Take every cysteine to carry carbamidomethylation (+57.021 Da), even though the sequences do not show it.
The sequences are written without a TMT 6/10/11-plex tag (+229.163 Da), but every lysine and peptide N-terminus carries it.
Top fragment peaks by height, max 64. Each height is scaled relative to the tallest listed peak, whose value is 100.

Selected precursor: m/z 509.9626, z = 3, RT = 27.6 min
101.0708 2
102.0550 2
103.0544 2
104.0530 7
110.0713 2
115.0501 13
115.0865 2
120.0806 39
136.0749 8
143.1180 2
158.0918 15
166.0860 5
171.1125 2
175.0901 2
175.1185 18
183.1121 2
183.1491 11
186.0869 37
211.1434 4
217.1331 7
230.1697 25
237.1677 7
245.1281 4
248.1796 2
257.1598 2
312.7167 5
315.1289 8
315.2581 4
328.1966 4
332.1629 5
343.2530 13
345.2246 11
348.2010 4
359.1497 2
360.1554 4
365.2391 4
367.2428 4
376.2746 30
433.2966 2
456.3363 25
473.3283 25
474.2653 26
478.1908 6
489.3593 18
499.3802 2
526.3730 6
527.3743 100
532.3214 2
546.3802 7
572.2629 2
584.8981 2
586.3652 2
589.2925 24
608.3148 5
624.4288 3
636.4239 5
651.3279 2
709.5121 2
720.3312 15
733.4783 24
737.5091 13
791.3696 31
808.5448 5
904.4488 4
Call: LIAPIAMDEGLR
Estimated confidence: very high
Other possibilities: -
Molecular formula: C65[13C]4H119N16[15N]O19S | Precursor mass error: -2.2 ppm | Explained intensity: 55% | Bonds covered: 10 of 11 | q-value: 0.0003 | Observed mass: 1526.866 Da
Fragment ions: imm E at 102.06, imm M at 104.05, internal GL-CO at 143.12, y1-NH3 at 158.09, internal GL at 171.11, y1 at 175.12, internal PI-CO at 183.15, internal PI at 211.14, cleaved tag at 230.17, a1 at 315.26, y3-NH3 at 328.20, b1 at 343.25, y3 at 345.22, b2 at 456.34, y4 at 474.27, a3 at 499.38, b3 at 527.37, y5-NH3 at 572.26, y5 at 589.29, b4 at 624.43, a5 at 709.51, y6 at 720.33, b5 at 737.51, y7 at 791.37, b6 at 808.54, y8 at 904.45

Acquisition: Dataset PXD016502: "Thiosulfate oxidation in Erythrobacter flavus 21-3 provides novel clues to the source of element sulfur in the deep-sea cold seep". This one is from Qipengyuania flava. Recorded for this sample: strain: 21-3; genome: CP032228; material: cells; genotype: wild type; medium: 2216E marine broth in artificial seawater. Proteins were proteolysed with trypsin. Precursors were fragmented using HCD; instrument: Q Exactive Plus.